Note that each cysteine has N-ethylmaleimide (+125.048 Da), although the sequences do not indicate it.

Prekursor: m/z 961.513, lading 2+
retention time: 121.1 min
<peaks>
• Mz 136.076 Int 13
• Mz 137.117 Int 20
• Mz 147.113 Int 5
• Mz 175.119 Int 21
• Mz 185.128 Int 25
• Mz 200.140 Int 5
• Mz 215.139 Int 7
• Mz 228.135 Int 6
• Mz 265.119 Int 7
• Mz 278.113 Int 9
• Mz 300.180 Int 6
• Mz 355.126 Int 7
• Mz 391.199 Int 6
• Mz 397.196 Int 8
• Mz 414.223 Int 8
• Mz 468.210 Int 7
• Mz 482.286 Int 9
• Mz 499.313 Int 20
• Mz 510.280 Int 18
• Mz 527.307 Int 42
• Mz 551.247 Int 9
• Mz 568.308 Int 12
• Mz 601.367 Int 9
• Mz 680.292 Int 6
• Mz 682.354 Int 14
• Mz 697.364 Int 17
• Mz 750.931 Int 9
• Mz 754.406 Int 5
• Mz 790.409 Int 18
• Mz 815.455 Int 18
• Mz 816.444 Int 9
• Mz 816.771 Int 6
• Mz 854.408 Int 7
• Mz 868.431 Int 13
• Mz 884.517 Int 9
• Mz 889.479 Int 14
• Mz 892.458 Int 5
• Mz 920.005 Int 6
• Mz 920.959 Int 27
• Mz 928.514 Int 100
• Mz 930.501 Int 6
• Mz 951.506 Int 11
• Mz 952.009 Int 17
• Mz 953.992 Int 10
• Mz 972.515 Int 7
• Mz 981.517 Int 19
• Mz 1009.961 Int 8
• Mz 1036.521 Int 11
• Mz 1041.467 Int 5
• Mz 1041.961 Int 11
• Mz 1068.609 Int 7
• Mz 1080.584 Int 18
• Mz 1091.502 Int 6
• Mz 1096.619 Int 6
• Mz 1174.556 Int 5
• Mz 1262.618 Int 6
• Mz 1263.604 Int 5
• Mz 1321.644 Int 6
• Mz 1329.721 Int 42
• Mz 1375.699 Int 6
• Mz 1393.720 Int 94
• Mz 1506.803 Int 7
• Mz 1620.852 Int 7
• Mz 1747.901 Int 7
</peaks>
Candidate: IAVGSDADIVIWNPNATR[+10.0083] 0.90
Modifications: a heavy SILAC label on R18
Molecular formula: C78[13C]6H134N20[15N]4O27
Matched intensity: 11%
Bonds covered: 6 of 17
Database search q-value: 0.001
Protein match: dihydropyrimidinase (CRMP, Q8IPQ2)
Position in protein: 410-427
Species: Drosophila melanogaster
Stretches of unproven order: I1-A2, V3-I9, P14-R18
Peak identities: 185.128 b2; 981.517 y8; 1080.584 y9; 682.354 y6; 868.431 y7; 568.308 y5

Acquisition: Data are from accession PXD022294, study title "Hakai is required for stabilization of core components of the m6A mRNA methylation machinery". The sample analysed here came from Drosophila melanogaster. Proteins were proteolysed with trypsin. Fragmentation was carried out by HCD, with Q Exactive Plus as the instrument.